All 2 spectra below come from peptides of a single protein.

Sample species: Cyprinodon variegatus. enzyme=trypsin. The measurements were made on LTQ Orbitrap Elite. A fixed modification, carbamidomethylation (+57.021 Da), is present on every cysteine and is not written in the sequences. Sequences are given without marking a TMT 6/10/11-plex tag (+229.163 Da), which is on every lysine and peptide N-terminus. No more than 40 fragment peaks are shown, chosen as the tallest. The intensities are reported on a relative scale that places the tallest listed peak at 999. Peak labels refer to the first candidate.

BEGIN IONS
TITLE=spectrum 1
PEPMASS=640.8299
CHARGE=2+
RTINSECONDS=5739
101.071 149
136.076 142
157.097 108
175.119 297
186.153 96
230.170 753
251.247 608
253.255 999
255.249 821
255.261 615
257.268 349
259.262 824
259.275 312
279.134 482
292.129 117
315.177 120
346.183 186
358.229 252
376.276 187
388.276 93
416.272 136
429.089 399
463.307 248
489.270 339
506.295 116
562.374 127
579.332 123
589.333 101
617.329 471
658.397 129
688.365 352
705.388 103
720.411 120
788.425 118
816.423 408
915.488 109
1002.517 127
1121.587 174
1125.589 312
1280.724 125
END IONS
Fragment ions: 279.134 y2 +PY | 358.229 b1 +Q | 489.270 b2 +M | 617.329 b3 +Q | 688.365 b4 +A | 816.423 b5 +Q | 915.488 b6 +V | 1002.517 b7 +S | 589.333 a3 | 788.425 a5 | 101.071 immonium Q | 136.076 immonium Y | 230.170 intact tag
Call: QMQAQVSPY
Confidence: 0.99

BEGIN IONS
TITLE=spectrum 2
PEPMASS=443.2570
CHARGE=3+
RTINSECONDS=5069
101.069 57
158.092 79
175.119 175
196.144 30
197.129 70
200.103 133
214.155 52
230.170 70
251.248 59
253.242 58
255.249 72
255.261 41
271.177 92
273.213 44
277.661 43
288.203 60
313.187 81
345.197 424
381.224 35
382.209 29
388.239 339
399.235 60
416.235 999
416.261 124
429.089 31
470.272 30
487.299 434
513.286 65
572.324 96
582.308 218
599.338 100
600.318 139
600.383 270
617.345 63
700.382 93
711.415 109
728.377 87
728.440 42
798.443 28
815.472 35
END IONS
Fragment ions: 175.119 y1 +R | 288.203 y2 +I | 416.261 y3 +Q | 487.299 y4 +A | 600.383 y5 +L | 728.440 y6 +Q | 815.472 y7 +S | 345.197 b1 +D | 416.235 b2 +A | 513.286 b3 +P | 600.318 b4 +S | 728.377 b5 +Q | 158.092 y1-NH3 | 271.177 y2-NH3 | 399.235 y3-NH3 | 470.272 y4-NH3 | 711.415 y6-NH3 | 798.443 y7-NH3 | 582.308 b4-H2O | 388.239 a2 | 572.324 a4 | 700.382 a5 | 200.103 int. AQ | 313.187 int. QLA | 230.170 intact tag
Call: DAPSQLAQIR
Confidence: 0.99

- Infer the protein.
  Apolipoprotein A-Ib (A0A3Q2D4Y7).

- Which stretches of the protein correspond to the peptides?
  DAPSQLAQIR (24-33), QMQAQVSPY (79-87).

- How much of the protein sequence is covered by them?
  Out of 263 residues, 19; that is 7%.